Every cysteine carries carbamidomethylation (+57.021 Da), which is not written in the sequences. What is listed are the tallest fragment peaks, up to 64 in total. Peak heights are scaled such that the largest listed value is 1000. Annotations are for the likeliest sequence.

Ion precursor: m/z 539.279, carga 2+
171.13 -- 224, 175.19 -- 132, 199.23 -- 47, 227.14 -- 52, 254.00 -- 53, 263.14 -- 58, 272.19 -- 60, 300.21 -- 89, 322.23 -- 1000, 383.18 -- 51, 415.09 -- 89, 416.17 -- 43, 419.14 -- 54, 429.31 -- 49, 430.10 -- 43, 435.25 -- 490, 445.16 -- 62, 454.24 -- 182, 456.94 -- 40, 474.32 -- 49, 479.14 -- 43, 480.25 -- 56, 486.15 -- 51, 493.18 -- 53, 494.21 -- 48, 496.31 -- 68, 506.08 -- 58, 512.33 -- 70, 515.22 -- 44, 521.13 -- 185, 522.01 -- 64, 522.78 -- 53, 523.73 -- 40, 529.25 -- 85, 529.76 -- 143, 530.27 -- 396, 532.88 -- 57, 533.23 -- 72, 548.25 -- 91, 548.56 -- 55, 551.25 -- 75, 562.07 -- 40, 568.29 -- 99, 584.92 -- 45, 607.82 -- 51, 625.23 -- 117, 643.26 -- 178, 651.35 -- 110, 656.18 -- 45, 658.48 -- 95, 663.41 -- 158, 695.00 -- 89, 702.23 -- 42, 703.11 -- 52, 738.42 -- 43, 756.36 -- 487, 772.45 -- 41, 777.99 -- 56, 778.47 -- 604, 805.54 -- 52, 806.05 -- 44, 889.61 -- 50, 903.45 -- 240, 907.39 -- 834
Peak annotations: y1 +R 175.19, y2 +F 322.23, y3 +L 435.25, y4 +L 548.25, y5 +D 663.41, y6 +D 778.47, y7 +E 907.39, y7^2 454.24, b2 +GL 171.13, b3 +E 300.21, b4 +D 415.09, b6 +DL 643.26, b7 +L 756.36, b8 +F 903.45, b6-H2O 625.23, b7-H2O 738.42, a3 272.19, p-H2O^2 530.27
Interpretation: GLEDDLLFR [almost certain, 99%]
Chemical formula: C48H76N12O16
Calculated mass: 1076.5502 Da
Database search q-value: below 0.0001
Source protein: AAA+ ATPase domain-containing protein (AB1Y20_004711, A0AB34IYX4)
Residues: 3675-3683
Organism: Prymnesium parvum
Neutral mass: 1076.543 Da
Order not shown by the fragments: G1-L2

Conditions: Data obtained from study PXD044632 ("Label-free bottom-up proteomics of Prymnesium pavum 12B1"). Organism(s): Prymnesium parvum. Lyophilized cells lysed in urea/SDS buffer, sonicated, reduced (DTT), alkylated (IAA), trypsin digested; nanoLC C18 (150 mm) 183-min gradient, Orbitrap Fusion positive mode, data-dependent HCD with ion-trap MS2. Experimental condition: strain: 12B1; material: lyophilized cell pellet; extract: tryptic peptides (urea/SDS lysate). Digestion of the proteins employed trypsin. Setup: Orbitrap Fusion, CID. The fragment scans are low resolution (about ±0.5 m/z).